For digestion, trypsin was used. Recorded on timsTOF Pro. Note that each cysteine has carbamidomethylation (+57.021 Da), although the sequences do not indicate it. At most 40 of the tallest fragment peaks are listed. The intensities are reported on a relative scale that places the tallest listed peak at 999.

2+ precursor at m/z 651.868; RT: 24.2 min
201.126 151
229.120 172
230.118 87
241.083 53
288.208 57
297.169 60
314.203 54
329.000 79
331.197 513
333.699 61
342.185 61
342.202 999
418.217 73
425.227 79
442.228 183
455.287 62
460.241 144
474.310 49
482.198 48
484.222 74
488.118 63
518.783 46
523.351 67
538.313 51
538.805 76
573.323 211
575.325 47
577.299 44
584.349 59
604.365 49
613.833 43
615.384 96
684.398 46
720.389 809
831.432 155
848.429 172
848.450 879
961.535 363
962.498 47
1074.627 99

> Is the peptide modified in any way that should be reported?
No reportable modification.

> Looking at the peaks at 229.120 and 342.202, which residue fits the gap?
The gap comes to 113.082. The residue that fits is leucine or isoleucine (L/I), residue mass 113.084.

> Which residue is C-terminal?
Lysine [K].

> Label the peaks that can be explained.
y3 +PSK (331.197), y4 +E (460.241), y5 +L (573.323), y6 +F (720.389), y7 +Q (848.450), y8 +I (961.535), y9 +L (1074.627), b2 +DI (229.120), b3 +L (342.202), b4 +I (455.287), y4-H2O (442.228), y7-NH3 (831.432), a2 (201.126), a3 (314.203)

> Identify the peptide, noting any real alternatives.
DILIQFLEPSK (0.99)

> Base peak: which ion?
mz=342.202; ion=b3; description=the first 3 residues (DIL), charge 1+

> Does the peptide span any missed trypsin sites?
There are none.

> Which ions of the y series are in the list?
y3, y4, y5, y6, y7, y8 and y9.